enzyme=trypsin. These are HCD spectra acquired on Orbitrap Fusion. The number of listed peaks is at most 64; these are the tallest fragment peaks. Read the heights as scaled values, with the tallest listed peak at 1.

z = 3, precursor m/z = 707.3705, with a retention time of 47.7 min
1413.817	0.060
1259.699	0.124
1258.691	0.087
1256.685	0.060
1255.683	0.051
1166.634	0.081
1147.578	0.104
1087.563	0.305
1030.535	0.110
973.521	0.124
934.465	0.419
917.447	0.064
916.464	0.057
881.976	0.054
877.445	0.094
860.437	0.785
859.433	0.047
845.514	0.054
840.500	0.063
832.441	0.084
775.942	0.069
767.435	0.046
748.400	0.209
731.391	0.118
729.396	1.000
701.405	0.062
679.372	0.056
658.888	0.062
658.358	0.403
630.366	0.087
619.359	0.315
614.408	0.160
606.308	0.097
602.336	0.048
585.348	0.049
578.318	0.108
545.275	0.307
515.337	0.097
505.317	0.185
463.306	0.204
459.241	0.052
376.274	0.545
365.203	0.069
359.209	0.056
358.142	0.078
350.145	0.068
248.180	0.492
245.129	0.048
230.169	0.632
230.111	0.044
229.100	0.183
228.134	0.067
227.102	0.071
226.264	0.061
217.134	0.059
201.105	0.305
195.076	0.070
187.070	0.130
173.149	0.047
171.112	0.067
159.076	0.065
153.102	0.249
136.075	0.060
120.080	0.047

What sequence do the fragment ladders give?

A neutral mass of 2119.090 Da follows from the precursor at m/z 707.3705 with charge 3+.

Starting from water plus a proton (19.018), the y series reads from the C-terminus:
y1 376.274: +357.256 = K(+229.16)
y2 505.317: +129.043 = E
y3 619.359: +114.042 = N
y4 748.400: +129.041 = E
y5 877.445: +129.045 = E
y6 934.465: +57.020 = G
y ion 1147.578: +213.113 = possibly G + R, or N + V
Going from the last y ion to the whole peptide (MH+): 972.52 = unidentified residues

b ladder from the N-terminus, baseline proton = 1.007:
b1 359.209: +358.202 = E with the terminal +229.16
b ion 545.275: +186.066 = possibly W, or A + D, or E + G
b ion 658.358: +113.083 = L/I
b ion 729.396: +71.038 = A
b ion 860.437: +131.041 = M
b ion 973.521: +113.084 = L/I
b ion 1030.535: +57.014 = G
b ion 1087.563: +57.028 = G

Joining the ladders at b 1087.563 and y 934.465: 99.08 = V

Partial sequence: (+229.16)-E{186.066}LAMLGGVGEENEK(+229.16). Read L as L or I.

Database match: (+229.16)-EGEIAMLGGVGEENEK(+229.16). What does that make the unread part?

The gap of 186.066 is GE, calculated 186.064.
Peptide mass: 2119.087 Da (calculated).

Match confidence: 99%
Ion assignments: {"y(1)": 376.274, "y(2)": 505.317, "y(3)": 619.359, "y(4)": 748.400, "y(5)": 877.445, "y(6)": 934.465, "y(9)": 1147.578, "b(1)": 359.209, "b(3)": 545.275, "b(4)": 658.358, "b(5)": 729.396, "b(6)": 860.437, "b(7)": 973.521, "b(8)": 1030.535, "b(9)": 1087.563, "y(3)-NH3": 602.336, "y(5)-H2O": 859.433, "y(6)-NH3": 917.447, "a(4)": 630.366, "a(5)": 701.405, "a(6)": 832.441, "internal GE-CO": 159.076, "internal LG": 171.112, "internal GE": 187.070, "internal ML-CO": 217.134, "internal LGG": 228.134, "internal ML": 245.129, "tag ion": 230.169}